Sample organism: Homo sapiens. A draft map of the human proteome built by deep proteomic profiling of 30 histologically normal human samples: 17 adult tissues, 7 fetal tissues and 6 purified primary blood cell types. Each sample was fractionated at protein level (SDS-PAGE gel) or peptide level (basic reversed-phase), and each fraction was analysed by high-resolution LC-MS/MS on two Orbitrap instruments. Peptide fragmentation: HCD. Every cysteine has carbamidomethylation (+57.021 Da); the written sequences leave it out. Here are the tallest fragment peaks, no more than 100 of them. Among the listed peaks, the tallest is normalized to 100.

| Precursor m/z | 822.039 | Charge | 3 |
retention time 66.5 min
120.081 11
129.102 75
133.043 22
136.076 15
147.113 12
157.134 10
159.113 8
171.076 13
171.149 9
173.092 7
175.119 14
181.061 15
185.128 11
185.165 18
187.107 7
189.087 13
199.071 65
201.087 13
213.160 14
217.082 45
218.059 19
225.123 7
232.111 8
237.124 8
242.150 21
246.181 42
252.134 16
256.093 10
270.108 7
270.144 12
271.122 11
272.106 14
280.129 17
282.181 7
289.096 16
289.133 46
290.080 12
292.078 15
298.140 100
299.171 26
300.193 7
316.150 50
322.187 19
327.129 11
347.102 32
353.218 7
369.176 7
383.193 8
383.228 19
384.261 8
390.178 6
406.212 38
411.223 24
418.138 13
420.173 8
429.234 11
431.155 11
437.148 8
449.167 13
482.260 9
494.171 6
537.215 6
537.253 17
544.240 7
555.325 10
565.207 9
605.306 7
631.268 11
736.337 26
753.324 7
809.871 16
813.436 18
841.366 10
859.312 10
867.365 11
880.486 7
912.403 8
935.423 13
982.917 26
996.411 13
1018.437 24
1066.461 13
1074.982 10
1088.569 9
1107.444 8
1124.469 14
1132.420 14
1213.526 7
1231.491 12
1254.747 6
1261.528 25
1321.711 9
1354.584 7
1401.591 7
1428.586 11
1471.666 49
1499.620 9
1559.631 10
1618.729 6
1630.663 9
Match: ESVLAGCEFPLHQENSEMCKV
Reliability: high, 99%
PTMs: only the fixed ones | Calculated mass: 2463.0869 Da | Intensity explained: 61% | Backbone bonds with an ion: 14 of 20 | Protein's organism: Homo sapiens | Order not shown by the fragments: E1-S2, G6-E8, P10-L11, S16-E17, K20-V21
Explained peaks: imm. F = 120.081, imm. C(cam) = 133.043, int LA-CO = 157.134, int SV-CO = 159.113, int LA = 185.128, int VL-CO = 185.165, int SV = 187.107, a2 = 189.087, b2-H2O = 199.071, int VL = 213.160, b2 = 217.082, int GC = 218.059, int LAG = 242.150, y2 = 246.181, int SVL-H2O = 282.181, int AGC = 289.096, int CK = 289.133, int CE = 290.080, int MC = 292.078, b3-H2O = 298.140, int SVL = 300.193, b3 = 316.150, int GCE = 347.102, y3 = 406.212, b4-H2O = 411.223, int AGCE = 418.138, int MCK = 420.173, b4 = 429.234, int CEF = 437.148, b5-H2O = 482.260, int GCEF = 494.171, y4 = 537.253, int PLHQE = 605.306, y10++ = 631.268, y12++ = 736.337, y6 = 753.324, y13++ = 809.871, y7 = 867.365, y16++ = 982.917, y8 = 996.411, y17++ = 1018.437, y18-NH3++ = 1066.461, y18++ = 1074.982, y9-NH3 = 1107.444, y9 = 1124.469, y10 = 1261.528, y12 = 1471.666, y13 = 1618.729